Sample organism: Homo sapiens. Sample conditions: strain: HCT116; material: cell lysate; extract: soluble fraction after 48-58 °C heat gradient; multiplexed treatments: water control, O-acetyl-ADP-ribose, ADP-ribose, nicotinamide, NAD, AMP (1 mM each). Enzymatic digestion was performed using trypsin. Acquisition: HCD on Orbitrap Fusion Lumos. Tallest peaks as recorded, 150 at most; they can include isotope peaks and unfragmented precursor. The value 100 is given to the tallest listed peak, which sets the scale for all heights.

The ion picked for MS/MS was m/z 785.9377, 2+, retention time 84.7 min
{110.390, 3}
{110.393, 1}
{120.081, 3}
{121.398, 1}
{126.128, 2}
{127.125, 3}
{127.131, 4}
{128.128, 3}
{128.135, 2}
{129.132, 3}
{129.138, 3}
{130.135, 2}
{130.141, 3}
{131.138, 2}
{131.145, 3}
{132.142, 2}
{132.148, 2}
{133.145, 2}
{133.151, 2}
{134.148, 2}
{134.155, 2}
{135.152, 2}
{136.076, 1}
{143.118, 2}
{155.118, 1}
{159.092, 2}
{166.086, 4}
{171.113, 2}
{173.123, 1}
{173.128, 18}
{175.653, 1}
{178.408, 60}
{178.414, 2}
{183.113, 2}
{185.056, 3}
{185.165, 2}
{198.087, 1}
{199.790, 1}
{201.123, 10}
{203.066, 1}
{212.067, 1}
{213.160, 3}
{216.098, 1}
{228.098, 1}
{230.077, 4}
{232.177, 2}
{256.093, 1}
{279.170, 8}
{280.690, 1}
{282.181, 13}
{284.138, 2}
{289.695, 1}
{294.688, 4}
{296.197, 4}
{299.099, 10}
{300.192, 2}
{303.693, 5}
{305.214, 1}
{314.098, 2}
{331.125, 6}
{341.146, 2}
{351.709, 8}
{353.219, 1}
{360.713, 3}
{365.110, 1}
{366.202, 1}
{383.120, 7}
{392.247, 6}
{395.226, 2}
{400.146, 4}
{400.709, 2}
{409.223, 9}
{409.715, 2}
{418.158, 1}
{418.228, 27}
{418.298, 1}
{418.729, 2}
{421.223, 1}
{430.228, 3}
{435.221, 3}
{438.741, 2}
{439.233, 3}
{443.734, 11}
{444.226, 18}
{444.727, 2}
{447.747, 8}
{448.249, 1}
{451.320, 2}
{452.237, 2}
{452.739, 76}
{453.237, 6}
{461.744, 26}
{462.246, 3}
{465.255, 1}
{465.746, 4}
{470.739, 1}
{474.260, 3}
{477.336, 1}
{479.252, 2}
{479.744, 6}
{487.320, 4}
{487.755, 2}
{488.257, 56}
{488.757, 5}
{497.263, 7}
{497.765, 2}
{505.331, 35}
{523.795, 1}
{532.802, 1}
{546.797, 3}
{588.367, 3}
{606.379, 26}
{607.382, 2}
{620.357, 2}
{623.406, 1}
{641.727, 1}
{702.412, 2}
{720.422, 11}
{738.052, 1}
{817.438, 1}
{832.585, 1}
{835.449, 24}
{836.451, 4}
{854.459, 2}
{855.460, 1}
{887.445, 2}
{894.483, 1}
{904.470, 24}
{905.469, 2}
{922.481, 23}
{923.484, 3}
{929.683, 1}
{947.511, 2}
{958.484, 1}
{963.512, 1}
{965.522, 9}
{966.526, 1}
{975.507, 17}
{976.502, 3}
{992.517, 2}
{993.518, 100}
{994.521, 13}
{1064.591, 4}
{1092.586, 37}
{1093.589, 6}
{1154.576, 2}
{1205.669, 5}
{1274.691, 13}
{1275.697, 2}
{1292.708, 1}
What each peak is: 166.086 [y1], 279.170 [y2], 366.202 [y3], 392.247 [b1], 505.331 [b2], 606.379 [b3], 720.422 [b4], 835.449 [b5], 922.481 [b6], 993.518 [b7], 1092.586 [b8], 1205.669 [b9], 1292.708 [b10], 487.320 [b2-H2O], 588.367 [b3-H2O], 702.412 [b4-H2O], 817.438 [b5-H2O], 904.470 [b6-H2O], 975.507 [b7-H2O], 1274.691 [b10-H2O], 477.336 [a2], 894.483 [a6], 965.522 [a7], 1064.591 [a8], 143.118 [internal AV-CO], 171.113 [internal AV], 173.128 [internal LS-CO], 183.113 [internal LS-H2O], 185.056 [internal DS-H2O], 185.165 [internal VL-CO], 198.087 [internal TN-H2O], 201.123 [internal LS], 203.066 [internal DS], 213.160 [internal VL], 216.098 [internal TN], 230.077 [internal ND], 282.181 [internal VLS-H2O], 300.192 [internal VLS], 331.125 [internal TND], 418.158 [internal TNDS], 120.081 [imm F], 305.214 [cleaved tag], 126.128 [reporter ion], 127.125 [reporter ion], 127.131 [reporter ion], 128.128 [reporter ion], 128.135 [reporter ion], 129.132 [reporter ion], 129.138 [reporter ion], 130.135 [reporter ion], 130.141 [reporter ion], 131.138 [reporter ion], 131.145 [reporter ion], 132.142 [reporter ion], 132.148 [reporter ion], 133.145 [reporter ion], 133.151 [reporter ion], 134.148 [reporter ion], 134.155 [reporter ion], 135.152 [reporter ion], 607.382 [b3 isotope], 836.451 [b5 isotope], 905.469 [b6-H2O isotope], 923.484 [b6 isotope], 966.526 [a7 isotope], 976.502 [b7-H2O isotope], 994.521 [b7 isotope], 1093.589 [b8 isotope], 1275.697 [b10-H2O isotope]
Possible peptides:
- (+304.21)-SITNDSAVLSLF 99%
Chemical formula: C64[13C]7H116N14[15N]2O23 | Calculated mass: 1569.8575 Da | Error: +2.1 ppm | Matched intensity: 53% | Backbone bonds with an ion: 11 of 11 | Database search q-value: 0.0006 | Protein match: Hepatocyte growth factor-regulated tyrosine kinase substrate (HGS, O14964) | Residues: 432-443 | Observed mass: 1569.861 Da | Termini: one end was not made by the enzyme